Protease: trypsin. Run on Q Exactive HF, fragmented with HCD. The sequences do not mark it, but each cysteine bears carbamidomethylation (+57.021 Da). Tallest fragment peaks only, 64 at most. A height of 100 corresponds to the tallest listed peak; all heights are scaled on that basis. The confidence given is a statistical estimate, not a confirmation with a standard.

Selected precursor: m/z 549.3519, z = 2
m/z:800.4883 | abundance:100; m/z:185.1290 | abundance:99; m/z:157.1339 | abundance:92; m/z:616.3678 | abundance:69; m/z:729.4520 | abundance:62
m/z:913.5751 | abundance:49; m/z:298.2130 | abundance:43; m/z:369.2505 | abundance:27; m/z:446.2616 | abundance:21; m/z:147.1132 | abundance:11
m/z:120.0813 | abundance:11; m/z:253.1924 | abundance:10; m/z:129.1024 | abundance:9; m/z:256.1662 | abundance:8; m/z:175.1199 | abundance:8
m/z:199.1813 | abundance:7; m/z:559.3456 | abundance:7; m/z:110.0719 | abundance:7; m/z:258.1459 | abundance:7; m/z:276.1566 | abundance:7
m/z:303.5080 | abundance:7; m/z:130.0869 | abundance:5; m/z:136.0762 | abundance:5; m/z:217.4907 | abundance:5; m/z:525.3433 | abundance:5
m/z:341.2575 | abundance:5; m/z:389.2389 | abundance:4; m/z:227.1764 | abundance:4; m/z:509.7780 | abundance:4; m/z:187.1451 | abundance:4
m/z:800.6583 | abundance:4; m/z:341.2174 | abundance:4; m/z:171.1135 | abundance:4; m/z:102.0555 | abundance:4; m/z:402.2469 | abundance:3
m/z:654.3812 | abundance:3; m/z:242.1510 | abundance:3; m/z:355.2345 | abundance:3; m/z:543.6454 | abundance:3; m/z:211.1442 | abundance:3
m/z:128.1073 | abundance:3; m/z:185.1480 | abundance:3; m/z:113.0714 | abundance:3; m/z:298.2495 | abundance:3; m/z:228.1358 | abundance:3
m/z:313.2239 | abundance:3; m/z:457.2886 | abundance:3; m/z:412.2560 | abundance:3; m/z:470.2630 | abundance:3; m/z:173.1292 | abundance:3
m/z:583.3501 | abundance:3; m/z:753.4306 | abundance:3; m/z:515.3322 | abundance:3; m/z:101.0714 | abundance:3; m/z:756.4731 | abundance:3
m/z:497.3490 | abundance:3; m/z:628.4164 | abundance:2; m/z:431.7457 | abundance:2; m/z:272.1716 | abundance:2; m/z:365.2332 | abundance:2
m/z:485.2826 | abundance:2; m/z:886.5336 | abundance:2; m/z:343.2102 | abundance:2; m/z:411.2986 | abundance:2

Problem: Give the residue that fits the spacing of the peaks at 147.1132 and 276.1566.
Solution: A residue mass of 129.0426, that of glutamate (E), matches the observed gap of 129.0434.

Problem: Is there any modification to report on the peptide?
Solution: No.

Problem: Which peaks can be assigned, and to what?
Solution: 147.1132: y1 +K, 276.1566: y2 +E, 389.2389: y3 +L, 446.2616: y4 +G, 559.3456: y5 +L, 616.3678: y6 +G, 729.4520: y7 +L, 365.2332: y7(2+), 800.4883: y8 +A, 913.5751: y9 +I, 457.2886: y9(2+), 185.1290: b2 +AL, 298.2130: b3 +I, 369.2505: b4 +A, 129.1024: y1-H2O, 130.0869: y1-NH3, 258.1459: y2-H2O, 157.1339: a2, 341.2575: a4, 171.1135: int. LG, 199.1813: int. LI-CO, 227.1764: int. LI, 228.1358: int. GLG, 242.1510: int. ALG, 341.2174: int. LGLG, 355.2345: int. IALG, 411.2986: int. LIAL, 102.0555: imm(E)

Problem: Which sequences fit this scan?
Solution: ALIALGLGLEK
Probability: 99%
Competing matches: none

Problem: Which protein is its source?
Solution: ATP-dependent Clp protease ATP-binding subunit ClpC (DFP98_15814, A0A3D9HT39, Cohnella phaseoli), residues 49 to 59 (not unique: other genes encoding it, 1).

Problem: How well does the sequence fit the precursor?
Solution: Referenced to the computed m/z of 549.3501, the error is +3.3 ppm.